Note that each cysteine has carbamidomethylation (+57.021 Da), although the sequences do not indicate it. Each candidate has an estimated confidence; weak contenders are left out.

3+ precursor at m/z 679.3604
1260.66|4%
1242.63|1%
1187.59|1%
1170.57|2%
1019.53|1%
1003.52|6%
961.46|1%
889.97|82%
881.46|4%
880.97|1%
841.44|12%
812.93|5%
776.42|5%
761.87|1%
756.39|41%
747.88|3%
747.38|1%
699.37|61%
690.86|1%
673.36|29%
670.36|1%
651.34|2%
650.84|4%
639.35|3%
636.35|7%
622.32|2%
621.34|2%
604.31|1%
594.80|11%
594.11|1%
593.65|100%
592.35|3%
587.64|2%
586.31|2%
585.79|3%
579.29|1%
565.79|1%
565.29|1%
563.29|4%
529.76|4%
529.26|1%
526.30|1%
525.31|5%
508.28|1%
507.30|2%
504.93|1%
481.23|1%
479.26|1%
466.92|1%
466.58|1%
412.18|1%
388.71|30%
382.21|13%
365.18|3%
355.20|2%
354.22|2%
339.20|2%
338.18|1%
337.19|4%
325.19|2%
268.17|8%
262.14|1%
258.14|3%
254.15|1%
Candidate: EKPGINPLPAGADGRPAGYR (0.99)
Modified residues: none
Formula: C89H142N28O27
Explained intensity: 89%
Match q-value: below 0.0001
Protein match: NADH dehydrogenase I, G subunit (MXAN_2728, Q1D8S8)
Location: 512-531
Precursor neutral mass: 2035.059 Da
Order not shown by the fragments: P9-D13, G14-R15, P16-G18, Y19-R20
Fragment assignments: 254.15 [b5-18^2], 258.14 [b2], 268.17 [int PGI], 325.19 [int INP], 337.19 [b3-18], 338.18 [y2], 339.20 [int LPAG], 355.20 [b3], 382.21 [int PGIN], 388.71 [y7^2], 479.26 [int PGINP], 507.30 [b5-18], 525.31 [b5], 563.29 [y5], 585.79 [y12-17^2], 592.35 [int PGINPL], 593.65 [y18^3], 621.34 [b6-18], 622.32 [b6-17], 636.35 [y19^3], 639.35 [b6], 650.84 [y13^2], 673.36 [precursor-18^3], 690.86 [y14-17^2], 699.37 [y14^2], 747.38 [y15-18^2], 747.88 [y15-17^2], 756.39 [y15^2], 776.42 [y7], 812.93 [y16^2], 841.44 [y17^2], 880.97 [y18-18^2], 881.46 [y18-17^2], 889.97 [y18^2], 1170.57 [y12-17], 1187.59 [y12], 1260.66 [b13]

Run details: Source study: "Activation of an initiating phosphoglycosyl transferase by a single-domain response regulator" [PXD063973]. The sample originates from Myxococcus xanthus DK 1622. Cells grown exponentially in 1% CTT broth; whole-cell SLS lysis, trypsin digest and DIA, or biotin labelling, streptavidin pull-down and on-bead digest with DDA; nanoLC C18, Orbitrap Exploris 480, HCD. Sample details: strain: DK1622 background; material: cells. Digestion protease: trypsin. Recorded with HCD fragmentation (instrument: Orbitrap Exploris 480).